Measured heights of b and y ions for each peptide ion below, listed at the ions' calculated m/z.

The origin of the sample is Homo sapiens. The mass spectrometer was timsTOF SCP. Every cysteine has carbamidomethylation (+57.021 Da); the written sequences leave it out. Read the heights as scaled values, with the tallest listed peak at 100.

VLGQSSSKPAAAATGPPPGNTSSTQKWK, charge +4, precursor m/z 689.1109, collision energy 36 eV
> mz[333.192]=72 "y(2)"
> mz[461.287]=16 "y(3)"
> mz[485.272]=15 "b(5)"
> mz[540.278]=64 "y(9)(2+)"
> mz[617.315]=59 "y(11)(2+)"
> mz[659.336]=70 "b(7)"
> mz[665.841]=100 "y(12)(2+)"
> mz[690.393]=12 "y(5)"
> mz[714.367]=67 "y(13)(2+)"
> mz[742.878]=69 "y(14)(2+)"
> mz[787.431]=63 "b(8)"
> mz[793.402]=67 "y(15)(2+)"
> mz[828.921]=94 "y(16)(2+)"
> mz[864.457]=56 "y(7)"
> mz[965.505]=83 "y(8)"
> mz[1233.622]=31 "y(11)"

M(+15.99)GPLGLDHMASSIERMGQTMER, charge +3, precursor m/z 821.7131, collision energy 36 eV
> mz[302.117]=7 "b(3)"
> mz[304.162]=43 "y(2)"
> mz[415.201]=45 "b(4)"
> mz[435.202]=22 "y(3)"
> mz[472.222]=28 "b(5)"
> mz[504.739]=57 "y(8)(2+)"
> mz[585.307]=32 "b(6)"
> mz[669.319]=56 "y(11)(2+)"
> mz[700.333]=34 "b(7)"
> mz[712.835]=99 "y(12)(2+)"
> mz[721.330]=15 "y(6)"
> mz[748.353]=53 "y(13)(2+)"
> mz[813.873]=21 "y(14)(2+)"
> mz[837.392]=100 "b(8)"
> mz[852.370]=37 "y(7)"
> mz[882.403]=48 "y(15)(2+)"
> mz[939.916]=27 "y(16)(2+)"
> mz[996.458]=35 "y(17)(2+)"
> mz[1080.489]=15 "b(20)(2+)"
> mz[1081.511]=46 "y(19)(2+)"

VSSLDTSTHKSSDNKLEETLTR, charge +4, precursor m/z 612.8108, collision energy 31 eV
> mz[276.167]=45 "y(2)"
> mz[495.285]=50 "y(8)(2+)"
> mz[552.306]=7 "y(9)(2+)"
> mz[619.341]=6 "y(5)"
> mz[653.336]=53 "y(11)(2+)"
> mz[696.852]=64 "y(12)(2+)"
> mz[748.384]=100 "y(6)"
> mz[760.899]=60 "y(13)(2+)"
> mz[861.468]=14 "y(7)"
> mz[879.953]=44 "y(15)(2+)"
> mz[915.447]=35 "b(17)(2+)"
> mz[923.469]=52 "y(16)(2+)"
> mz[973.993]=54 "y(17)(2+)"
> mz[989.563]=33 "y(8)"
> mz[1143.564]=28 "b(11)"
> mz[1392.697]=37 "y(12)"

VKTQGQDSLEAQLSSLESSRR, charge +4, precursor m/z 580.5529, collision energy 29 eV
> mz[379.196]=31 "b(7)(2+)"
> mz[417.725]=49 "y(7)(2+)"
> mz[418.252]=22 "y(3)"
> mz[422.712]=43 "b(8)(2+)"
> mz[461.241]=42 "y(8)(2+)"
> mz[479.254]=35 "b(9)(2+)"
> mz[505.284]=22 "y(4)"
> mz[514.298]=26 "b(5)"
> mz[517.783]=36 "y(9)(2+)"
> mz[581.812]=36 "y(10)(2+)"
> mz[617.331]=100 "y(11)(2+)"
> mz[634.327]=19 "y(5)"
> mz[642.357]=38 "b(6)"
> mz[681.852]=52 "y(12)(2+)"
> mz[738.394]=33 "y(13)(2+)"
> mz[757.384]=4 "b(7)"
> mz[781.910]=22 "y(14)(2+)"
> mz[834.443]=12 "y(7)"
> mz[844.416]=26 "b(8)"
> mz[921.475]=20 "y(8)"
> mz[957.500]=11 "b(9)"
> mz[1086.543]=8 "b(10)"
> mz[1362.697]=9 "y(12)"

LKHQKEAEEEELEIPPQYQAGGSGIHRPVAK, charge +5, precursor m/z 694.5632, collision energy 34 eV
> mz[354.219]=52 "y(6)(2+)"
> mz[379.245]=34 "b(3)"
> mz[410.761]=73 "y(7)(2+)"
> mz[414.271]=42 "y(4)"
> mz[418.243]=53 "b(7)(2+)"
> mz[439.272]=81 "y(8)(2+)"
> mz[482.764]=20 "b(8)(2+)"
> mz[507.304]=37 "b(4)"
> mz[511.299]=50 "y(10)(2+)"
> mz[539.809]=48 "y(11)(2+)"
> mz[547.285]=81 "b(9)(2+)"
> mz[570.372]=35 "y(5)"
> mz[575.328]=74 "y(12)(2+)"
> mz[611.807]=42 "b(10)(2+)"
> mz[639.357]=66 "y(13)(2+)"
> mz[676.328]=93 "b(11)(2+)"
> mz[707.431]=31 "y(6)"
> mz[720.889]=78 "y(14)(2+)"
> mz[732.870]=41 "b(12)(2+)"
> mz[764.441]=30 "b(6)"
> mz[784.918]=66 "y(15)(2+)"
> mz[797.391]=100 "b(13)(2+)"
> mz[833.445]=47 "y(16)(2+)"
> mz[835.478]=14 "b(7)"
> mz[853.933]=39 "b(14)(2+)"
> mz[877.537]=15 "y(8)"
> mz[881.971]=46 "y(17)(2+)"
> mz[902.460]=31 "b(15)(2+)"
> mz[964.521]=14 "b(8)"
> mz[1078.612]=31 "y(11)"
> mz[1149.649]=36 "y(12)"

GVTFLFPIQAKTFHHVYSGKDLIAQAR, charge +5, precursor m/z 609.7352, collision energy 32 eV
> mz[374.215]=81 "y(3)"
> mz[445.252]=99 "y(4)"
> mz[486.285]=84 "y(9)(2+)"
> mz[518.297]=74 "b(5)"
> mz[558.336]=36 "y(5)"
> mz[611.333]=93 "y(11)(2+)"
> mz[671.420]=70 "y(6)"
> mz[786.447]=69 "y(7)"
> mz[794.438]=100 "b(14)(2+)"
> mz[921.984]=89 "y(16)(2+)"
> mz[1058.595]=63 "y(10)"
> mz[1221.659]=26 "y(11)"
> mz[1320.727]=25 "y(12)"

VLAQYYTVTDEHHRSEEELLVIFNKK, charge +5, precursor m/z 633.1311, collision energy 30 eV
> mz[213.160]=43 "b(2)"
> mz[275.208]=53 "y(2)"
> mz[284.197]=87 "b(3)"
> mz[325.205]=8 "y(5)(2+)"
> mz[374.739]=60 "y(6)(2+)"
> mz[389.251]=37 "y(3)"
> mz[412.255]=100 "b(4)"
> mz[431.281]=72 "y(7)(2+)"
> mz[536.319]=66 "y(4)"
> mz[575.319]=27 "b(5)"
> mz[649.403]=67 "y(5)"
> mz[748.472]=34 "y(6)"
> mz[861.556]=25 "y(7)"
> mz[871.483]=35 "y(14)(2+)"
> mz[1112.572]=35 "y(18)(2+)"

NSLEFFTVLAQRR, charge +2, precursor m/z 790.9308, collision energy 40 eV
> mz[315.166]=98 "b(3)"
> mz[331.220]=66 "y(2)"
> mz[444.209]=100 "b(4)"
> mz[459.279]=40 "y(3)"
> mz[530.316]=52 "y(4)"
> mz[591.277]=49 "b(5)"
> mz[643.400]=81 "y(5)"
> mz[738.346]=39 "b(6)"
> mz[742.468]=56 "y(6)"
> mz[839.393]=47 "b(7)"
> mz[843.516]=43 "y(7)"
> mz[938.462]=29 "b(8)"
> mz[990.584]=31 "y(8)"
> mz[1250.642]=33 "b(11)"